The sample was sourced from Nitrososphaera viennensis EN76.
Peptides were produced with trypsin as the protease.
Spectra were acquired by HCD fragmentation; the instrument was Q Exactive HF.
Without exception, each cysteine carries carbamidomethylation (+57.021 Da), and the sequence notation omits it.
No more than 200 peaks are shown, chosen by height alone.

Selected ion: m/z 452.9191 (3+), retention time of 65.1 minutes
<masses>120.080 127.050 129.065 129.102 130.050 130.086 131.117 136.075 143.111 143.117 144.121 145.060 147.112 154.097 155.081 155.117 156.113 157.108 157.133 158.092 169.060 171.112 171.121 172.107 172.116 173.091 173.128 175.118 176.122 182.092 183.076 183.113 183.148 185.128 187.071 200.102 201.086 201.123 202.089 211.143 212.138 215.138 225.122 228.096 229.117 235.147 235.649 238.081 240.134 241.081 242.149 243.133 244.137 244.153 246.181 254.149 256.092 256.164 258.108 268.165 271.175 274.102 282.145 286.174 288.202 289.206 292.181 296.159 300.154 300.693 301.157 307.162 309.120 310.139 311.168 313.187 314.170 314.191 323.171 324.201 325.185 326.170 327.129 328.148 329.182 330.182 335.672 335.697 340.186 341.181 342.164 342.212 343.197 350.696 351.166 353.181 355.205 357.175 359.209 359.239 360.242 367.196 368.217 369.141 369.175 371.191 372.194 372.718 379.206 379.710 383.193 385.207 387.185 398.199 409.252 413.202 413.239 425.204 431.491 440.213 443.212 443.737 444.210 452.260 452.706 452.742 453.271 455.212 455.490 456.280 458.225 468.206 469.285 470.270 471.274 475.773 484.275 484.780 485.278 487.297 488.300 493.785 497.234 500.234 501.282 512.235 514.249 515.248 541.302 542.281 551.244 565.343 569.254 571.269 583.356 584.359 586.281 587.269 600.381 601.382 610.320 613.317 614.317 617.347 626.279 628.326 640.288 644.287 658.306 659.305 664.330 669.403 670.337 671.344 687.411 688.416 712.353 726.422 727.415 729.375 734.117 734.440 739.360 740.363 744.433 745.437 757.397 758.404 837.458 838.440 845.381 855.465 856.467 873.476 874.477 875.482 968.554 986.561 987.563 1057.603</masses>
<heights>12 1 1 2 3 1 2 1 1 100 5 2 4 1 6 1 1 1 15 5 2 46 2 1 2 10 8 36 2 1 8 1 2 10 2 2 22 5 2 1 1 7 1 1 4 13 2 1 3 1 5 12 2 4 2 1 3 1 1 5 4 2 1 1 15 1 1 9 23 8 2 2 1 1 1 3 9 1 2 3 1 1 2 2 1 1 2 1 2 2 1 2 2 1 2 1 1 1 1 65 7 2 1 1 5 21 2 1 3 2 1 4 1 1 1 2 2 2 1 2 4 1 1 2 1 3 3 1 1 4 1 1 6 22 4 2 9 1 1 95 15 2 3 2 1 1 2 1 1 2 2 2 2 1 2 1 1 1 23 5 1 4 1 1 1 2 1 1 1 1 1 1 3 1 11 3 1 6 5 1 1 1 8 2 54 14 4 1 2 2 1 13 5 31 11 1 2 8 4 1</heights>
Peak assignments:
175.12 → y1
288.20 → y2
359.24 → y3
487.30 → y4
244.15 → y4++
600.38 → y5
300.69 → y5++
687.41 → y6
744.43 → y7
372.72 → y7++
873.48 → y8
986.56 → y9
493.79 → y9++
1057.60 → y10
171.11 → b2
300.15 → b3
371.19 → b4
484.28 → b5
613.32 → b6
670.34 → b7
157.11 → y1-H2O
158.09 → y1-NH3
271.18 → y2-NH3
342.21 → y3-NH3
469.29 → y4-H2O
470.27 → y4-NH3
583.36 → y5-NH3
292.18 → y5-NH3++
669.40 → y6-H2O
335.70 → y6-NH3++
726.42 → y7-H2O
855.47 → y8-H2O
968.55 → y9-H2O
282.15 → b3-H2O
353.18 → b4-H2O
739.36 → b8-H2O
143.12 → a2
343.20 → a4
456.28 → a5
127.05 → internal GS-H2O
145.06 → internal GS
157.13 → internal AL-CO
169.06 → internal EG-H2O
172.11 → internal QA-CO
173.09 → internal EA-CO
173.13 → internal SL-CO
183.08 → internal EA-H2O
183.11 → internal SL-H2O
185.13 → internal AL
187.07 → internal EG
200.10 → internal QA
201.09 → internal EA
201.12 → internal SL
215.14 → internal LE-CO
225.12 → internal LE-H2O
229.12 → internal VE
242.15 → internal LQ
243.13 → internal LE
256.09 → internal EGS-H2O
274.10 → internal EGS
296.16 → internal EAL-H2O
311.17 → internal SLQ-H2O
313.19 → internal LQA
314.17 → internal EAL
329.18 → internal SLQ
387.19 → internal LEGS
413.24 → internal VEAL
443.21 → internal EALE
144.12 → a2 isotope
172.12 → b2 isotope
176.12 → y1 isotope
202.09 → internal EA isotope
244.14 → internal LE isotope
289.21 → y2 isotope
301.16 → b3 isotope
314.19 → internal LQA isotope
360.24 → y3 isotope
372.19 → b4 isotope
471.27 → y4-NH3 isotope
485.28 → b5 isotope
488.30 → y4 isotope
584.36 → y5-NH3 isotope
601.38 → y5 isotope
614.32 → b6 isotope
671.34 → b7 isotope
688.42 → y6 isotope
740.36 → b8-H2O isotope
745.44 → y7 isotope
856.47 → y8-H2O isotope
874.48 → y8 isotope
875.48 → y8 2nd isotope
987.56 → y9 isotope
Peptide: AVEALEGSLQAIR
ID confidence: almost certain, 99%
Modifications: none
Formula: C58H101N17O20
Calculated monoisotopic mass: 1355.7409 Da
Error: -4.0 ppm
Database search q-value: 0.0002
Organism: Nitrososphaera viennensis
Observed mass: 1355.735 Da
Stretches of unproven order: A1-V2